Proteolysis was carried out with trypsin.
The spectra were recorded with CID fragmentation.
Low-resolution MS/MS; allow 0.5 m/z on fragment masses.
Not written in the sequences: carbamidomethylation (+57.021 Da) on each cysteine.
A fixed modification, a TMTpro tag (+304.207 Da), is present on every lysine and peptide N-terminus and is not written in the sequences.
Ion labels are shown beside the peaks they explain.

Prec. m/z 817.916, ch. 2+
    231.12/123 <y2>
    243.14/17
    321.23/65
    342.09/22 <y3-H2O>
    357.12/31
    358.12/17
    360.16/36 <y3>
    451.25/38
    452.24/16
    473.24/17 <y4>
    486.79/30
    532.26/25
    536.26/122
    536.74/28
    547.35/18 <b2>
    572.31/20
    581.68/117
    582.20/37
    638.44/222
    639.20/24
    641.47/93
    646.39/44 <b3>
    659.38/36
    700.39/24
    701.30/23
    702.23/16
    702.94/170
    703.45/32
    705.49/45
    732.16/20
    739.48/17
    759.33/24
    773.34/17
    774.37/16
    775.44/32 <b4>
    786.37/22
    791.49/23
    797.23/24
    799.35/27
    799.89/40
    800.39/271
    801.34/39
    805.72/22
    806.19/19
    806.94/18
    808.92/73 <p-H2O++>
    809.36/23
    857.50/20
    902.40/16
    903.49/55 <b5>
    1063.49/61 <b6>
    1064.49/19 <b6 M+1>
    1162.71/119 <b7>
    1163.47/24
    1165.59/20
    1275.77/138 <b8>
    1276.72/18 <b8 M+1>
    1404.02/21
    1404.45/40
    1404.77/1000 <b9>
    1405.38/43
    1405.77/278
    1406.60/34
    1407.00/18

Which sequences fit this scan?
EIVEQCVLEPD
How sure: confident
Also possible: none

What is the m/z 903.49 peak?
m/z 903.49 is identified as b5, representing the first 5 residues (EIVEQ), charge 1+.